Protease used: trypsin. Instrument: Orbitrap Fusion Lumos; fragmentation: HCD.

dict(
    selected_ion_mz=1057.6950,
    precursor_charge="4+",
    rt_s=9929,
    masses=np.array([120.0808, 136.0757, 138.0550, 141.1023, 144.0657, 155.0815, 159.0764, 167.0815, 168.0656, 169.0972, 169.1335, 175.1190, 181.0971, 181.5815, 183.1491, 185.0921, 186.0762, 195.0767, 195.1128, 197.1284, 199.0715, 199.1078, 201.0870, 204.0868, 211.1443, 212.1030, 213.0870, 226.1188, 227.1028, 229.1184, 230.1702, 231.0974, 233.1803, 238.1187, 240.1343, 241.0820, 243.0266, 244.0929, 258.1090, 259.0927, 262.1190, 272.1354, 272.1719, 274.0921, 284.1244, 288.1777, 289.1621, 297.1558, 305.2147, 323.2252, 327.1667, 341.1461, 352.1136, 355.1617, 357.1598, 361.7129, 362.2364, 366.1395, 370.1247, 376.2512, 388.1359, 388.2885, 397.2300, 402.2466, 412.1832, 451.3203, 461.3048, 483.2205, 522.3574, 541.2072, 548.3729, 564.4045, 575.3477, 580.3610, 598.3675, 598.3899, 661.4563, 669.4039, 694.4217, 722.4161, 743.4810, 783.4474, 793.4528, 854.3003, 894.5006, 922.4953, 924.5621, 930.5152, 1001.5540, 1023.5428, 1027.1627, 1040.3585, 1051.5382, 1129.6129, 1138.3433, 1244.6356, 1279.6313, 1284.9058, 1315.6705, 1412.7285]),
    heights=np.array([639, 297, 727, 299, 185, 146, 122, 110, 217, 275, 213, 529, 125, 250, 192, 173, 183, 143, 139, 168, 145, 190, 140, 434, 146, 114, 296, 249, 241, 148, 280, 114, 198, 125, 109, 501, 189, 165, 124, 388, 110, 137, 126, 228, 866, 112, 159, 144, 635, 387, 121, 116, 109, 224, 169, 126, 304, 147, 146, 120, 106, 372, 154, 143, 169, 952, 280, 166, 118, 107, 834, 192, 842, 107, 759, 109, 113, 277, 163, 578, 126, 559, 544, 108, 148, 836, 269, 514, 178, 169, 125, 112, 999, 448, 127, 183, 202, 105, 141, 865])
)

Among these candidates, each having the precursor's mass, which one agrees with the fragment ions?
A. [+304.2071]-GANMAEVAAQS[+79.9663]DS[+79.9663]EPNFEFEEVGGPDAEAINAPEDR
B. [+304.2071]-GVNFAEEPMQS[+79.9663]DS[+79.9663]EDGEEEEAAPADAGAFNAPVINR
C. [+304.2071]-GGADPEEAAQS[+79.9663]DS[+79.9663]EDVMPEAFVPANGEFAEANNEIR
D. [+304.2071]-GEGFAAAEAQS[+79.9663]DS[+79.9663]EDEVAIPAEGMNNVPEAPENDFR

Option B: [+304.2071]-GVNFAEEPMQS[+79.9663]DS[+79.9663]EDGEEEEAAPADAGAFNAPVINR. b and y ions matched to peaks: 2 for A, 20 for B, 2 for C and 2 for D.

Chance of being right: 0.99
Fragment annotation:
120.0808,F immonium
175.1190,y1+
240.1343,internal AAP
244.0929,internal DAG
258.1090,internal ADA
272.1354,y2-NH3+
284.1244,internal PAD
289.1621,y2+
305.2147,tag ion
355.1617,internal APAD
357.1598,internal PMQ
362.2364,b1+
370.1247,internal EEE-H2O
388.1359,internal EEE
402.2466,y3+
412.1832,internal PADAG
461.3048,b2+
483.2205,internal PADAGA
575.3477,b3+
598.3675,y5+
669.4039,y6+
694.4217,a4+
722.4161,b4+
783.4474,y7+
793.4528,b5+
894.5006,a6+
922.4953,b6+
930.5152,y8+
1001.5540,y9+
1023.5428,a7+
1051.5382,b7+
1129.6129,y11+
1244.6356,y12+
1279.6313,b9+
1315.6705,y13+
1412.7285,y14+